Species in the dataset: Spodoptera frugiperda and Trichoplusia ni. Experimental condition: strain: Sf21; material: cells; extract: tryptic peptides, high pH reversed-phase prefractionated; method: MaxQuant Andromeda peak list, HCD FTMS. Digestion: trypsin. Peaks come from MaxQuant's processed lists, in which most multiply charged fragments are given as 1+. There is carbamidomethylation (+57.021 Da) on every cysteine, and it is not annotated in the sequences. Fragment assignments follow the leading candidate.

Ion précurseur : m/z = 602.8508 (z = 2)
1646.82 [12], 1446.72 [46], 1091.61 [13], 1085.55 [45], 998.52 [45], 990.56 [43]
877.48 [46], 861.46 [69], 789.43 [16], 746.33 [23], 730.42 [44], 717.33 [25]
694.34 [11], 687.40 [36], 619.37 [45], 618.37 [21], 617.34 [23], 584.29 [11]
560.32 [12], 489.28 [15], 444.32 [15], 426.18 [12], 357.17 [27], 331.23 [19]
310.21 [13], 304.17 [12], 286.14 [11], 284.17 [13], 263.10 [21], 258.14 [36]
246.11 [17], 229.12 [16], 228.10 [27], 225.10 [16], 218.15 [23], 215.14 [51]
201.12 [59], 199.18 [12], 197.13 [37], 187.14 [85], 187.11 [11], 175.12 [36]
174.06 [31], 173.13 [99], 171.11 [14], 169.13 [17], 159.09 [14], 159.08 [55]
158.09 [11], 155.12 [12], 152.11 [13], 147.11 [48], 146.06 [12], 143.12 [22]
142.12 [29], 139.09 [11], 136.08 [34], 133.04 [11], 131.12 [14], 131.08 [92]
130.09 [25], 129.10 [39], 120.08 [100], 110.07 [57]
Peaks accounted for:
187.14: a2+
201.12: y2-NH3+
215.14: b2+
147.11: y1+
877.48: y7+
990.56: y8+
129.10: y1-H2O+
197.13: b2-H2O+
687.40: y6+
357.17: NEL internal
130.09: y1-NH3+
218.15: y2+
331.23: y3+
444.32: y4+
159.09: imm W
1091.61: y9+
310.21: b3-H2O+
Shortlist:
1. LTLW(kyn)NELLAK [90%]
Mods: oxidation to kynurenine on W4 | Monoisotopic mass: 1203.6863 Da | Mass error: +0.6 ppm | Intensity explained: 31% | Bond coverage: 8 of 9 | Neutral mass: 1203.687 Da | Residues whose order the peaks leave open: N5-E6